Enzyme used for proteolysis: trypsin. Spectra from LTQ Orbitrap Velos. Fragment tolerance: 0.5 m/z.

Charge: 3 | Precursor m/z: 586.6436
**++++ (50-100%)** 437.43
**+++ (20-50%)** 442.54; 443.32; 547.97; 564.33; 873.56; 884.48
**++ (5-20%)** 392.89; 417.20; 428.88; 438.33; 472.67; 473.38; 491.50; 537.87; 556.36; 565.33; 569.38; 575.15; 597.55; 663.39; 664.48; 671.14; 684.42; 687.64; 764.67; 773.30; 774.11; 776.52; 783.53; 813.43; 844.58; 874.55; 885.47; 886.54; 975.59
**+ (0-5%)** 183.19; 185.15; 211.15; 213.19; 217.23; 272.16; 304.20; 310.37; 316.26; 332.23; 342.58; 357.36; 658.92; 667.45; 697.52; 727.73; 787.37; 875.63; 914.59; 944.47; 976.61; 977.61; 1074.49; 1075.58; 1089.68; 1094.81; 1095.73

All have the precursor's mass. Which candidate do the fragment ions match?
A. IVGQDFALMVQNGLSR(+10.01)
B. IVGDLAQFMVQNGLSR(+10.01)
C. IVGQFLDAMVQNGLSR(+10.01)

The answer is B, IVGDLAQFMVQNGLSR(+10.01). Matched b and y fragment ions: 13 for A, 16 for B and 13 for C.

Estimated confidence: 0.99
Labelled peaks: {"213.19": "b2", "272.16": "y2", "442.54": "y4", "537.87": "b10²⁺", "556.36": "y5", "569.38": "b6", "658.92": "b12²⁺", "667.45": "y6-NH3", "684.42": "y6", "697.52": "b7", "773.30": "y14²⁺", "783.53": "y7", "787.37": "b15²⁺", "844.58": "b8", "914.59": "y8", "975.59": "b9", "976.61": "b9 M+1"}